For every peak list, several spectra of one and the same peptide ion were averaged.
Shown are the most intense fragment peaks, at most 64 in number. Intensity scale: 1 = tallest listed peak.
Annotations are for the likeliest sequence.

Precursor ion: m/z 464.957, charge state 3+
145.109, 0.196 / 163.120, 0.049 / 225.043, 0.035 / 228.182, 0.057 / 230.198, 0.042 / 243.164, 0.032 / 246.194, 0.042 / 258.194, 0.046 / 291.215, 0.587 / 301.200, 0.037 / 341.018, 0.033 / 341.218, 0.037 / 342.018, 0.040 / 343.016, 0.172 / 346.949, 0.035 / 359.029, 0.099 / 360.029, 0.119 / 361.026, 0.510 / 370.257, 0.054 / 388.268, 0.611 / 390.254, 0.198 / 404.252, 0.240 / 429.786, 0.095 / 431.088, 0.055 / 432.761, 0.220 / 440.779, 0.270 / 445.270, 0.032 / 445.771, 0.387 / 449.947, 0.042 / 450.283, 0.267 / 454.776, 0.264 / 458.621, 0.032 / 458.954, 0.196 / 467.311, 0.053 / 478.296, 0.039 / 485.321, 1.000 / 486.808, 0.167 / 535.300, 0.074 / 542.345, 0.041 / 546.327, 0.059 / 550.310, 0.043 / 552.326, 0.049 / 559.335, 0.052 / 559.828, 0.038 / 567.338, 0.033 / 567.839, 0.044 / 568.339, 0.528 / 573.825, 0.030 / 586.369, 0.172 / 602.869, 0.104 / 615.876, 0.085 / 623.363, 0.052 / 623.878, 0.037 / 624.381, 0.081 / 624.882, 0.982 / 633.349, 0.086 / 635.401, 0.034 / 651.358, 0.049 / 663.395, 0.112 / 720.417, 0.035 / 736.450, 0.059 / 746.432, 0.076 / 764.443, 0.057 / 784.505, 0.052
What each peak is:
* 291.215 = y1
* 388.268 = y2
* 485.321 = y3
* 243.164 = y3++
* 586.369 = y4
* 429.786 = y5++
* 486.808 = y6++
* 568.339 = y7++
* 258.194 = b1
* 535.300 = b3
* 404.252 = b4++
* 454.776 = b5++
* 370.257 = y2-H2O
* 467.311 = y3-H2O
* 478.296 = y6-NH3++
* 559.335 = y7-H2O++
* 559.828 = y7-NH3++
* 445.771 = b5-H2O++
* 230.198 = a1
* 458.954 = precursor-H2O+++
* 550.310 = int. YNK[iTRAQ4plex]
* 651.358 = int. YNK[iTRAQ4plex]T
* 145.109 = intact tag
Ranked matches: {"[iTRAQ4plex]-LYNK[iTRAQ4plex]TPPK[iTRAQ4plex]": 0.99}
PTMs: an iTRAQ 4-plex tag on the N-terminus, an iTRAQ 4-plex tag on K4 and an iTRAQ 4-plex tag on K8
Formula: C57[13C]9H109N14[15N]3O15
Monoisotopic mass: 1391.8502 Da
Explained intensity: 53%
Order taken from the database: none

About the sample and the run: Biological source: Plasmodium falciparum. MS/MS fragmentation: HCD.